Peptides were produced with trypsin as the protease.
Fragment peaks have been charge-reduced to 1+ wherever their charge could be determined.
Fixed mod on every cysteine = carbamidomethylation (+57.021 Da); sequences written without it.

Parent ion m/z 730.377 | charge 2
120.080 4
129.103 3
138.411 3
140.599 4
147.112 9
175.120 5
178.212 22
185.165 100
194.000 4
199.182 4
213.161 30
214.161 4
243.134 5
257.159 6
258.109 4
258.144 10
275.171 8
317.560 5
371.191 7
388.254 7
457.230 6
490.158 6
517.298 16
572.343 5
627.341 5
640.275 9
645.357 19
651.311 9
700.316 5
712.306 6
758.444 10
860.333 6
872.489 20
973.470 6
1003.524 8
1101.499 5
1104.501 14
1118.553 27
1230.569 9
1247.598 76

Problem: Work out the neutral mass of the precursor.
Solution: 1458.739 Da, i.e. (m/z − 1.00728) × 2.

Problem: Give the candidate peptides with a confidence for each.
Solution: VIEDMNIQEIQK
Probability: 99%

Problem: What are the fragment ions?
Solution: {"y1-H2O+": 129.10, "y1+": 147.11, "a2+": 185.17, "b2+": 213.16, "internal IE": 243.13, "y2-H2O+": 257.16, "internal QE": 258.11, "y2-NH3+": 258.14, "y2+": 275.17, "internal IQE": 371.19, "y3+": 388.25, "b4+": 457.23, "internal EDMN": 490.16, "y4+": 517.30, "y5-H2O+": 627.34, "y5+": 645.36, "y6+": 758.44, "y7+": 872.49, "y8+": 1003.52, "y9+": 1118.55, "y10-NH3+": 1230.57, "y10+": 1247.60}